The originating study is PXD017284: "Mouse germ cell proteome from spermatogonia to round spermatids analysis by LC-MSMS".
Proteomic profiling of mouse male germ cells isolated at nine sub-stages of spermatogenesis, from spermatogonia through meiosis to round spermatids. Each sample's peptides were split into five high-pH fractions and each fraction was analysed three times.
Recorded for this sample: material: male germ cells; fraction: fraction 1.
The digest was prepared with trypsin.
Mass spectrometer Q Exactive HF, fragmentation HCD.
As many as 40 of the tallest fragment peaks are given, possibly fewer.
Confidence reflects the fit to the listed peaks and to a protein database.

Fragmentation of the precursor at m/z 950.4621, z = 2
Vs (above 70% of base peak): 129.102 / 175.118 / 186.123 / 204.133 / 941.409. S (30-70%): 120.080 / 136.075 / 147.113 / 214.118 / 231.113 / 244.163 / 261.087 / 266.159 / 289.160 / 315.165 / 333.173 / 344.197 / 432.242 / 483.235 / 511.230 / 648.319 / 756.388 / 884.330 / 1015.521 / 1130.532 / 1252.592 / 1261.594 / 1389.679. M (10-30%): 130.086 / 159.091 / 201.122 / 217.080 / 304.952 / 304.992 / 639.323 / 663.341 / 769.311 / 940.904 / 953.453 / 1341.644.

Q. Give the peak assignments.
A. 147.113: y(1)+ +K, 204.133: y(2)+ +G, 333.173: y(3)+ +E, 432.242: y(4)+ +V, 648.319: y(6)+ +SE, 1261.594: y(11)+, 1389.679: y(12)+ +K, 261.087: b(2)+ +ME, 511.230: b(4)+ +IH, 639.323: b(5)+ +K, 953.453: b(8)+ +NEA, 1252.592: b(10)+ +WL, 129.102: y(1)-H2O+, 130.086: y(1)-NH3+, 186.123: y(2)-H2O+, 315.165: y(3)-H2O+, 1130.532: y(10)-NH3+, 483.235: a(4)+, 159.091: immonium W

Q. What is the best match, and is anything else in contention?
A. MEIHKNEAWLSEVEGK - 0.99

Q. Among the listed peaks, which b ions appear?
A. b2, b4, b5, b8 and b10.

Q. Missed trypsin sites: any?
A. n = 1; after K5.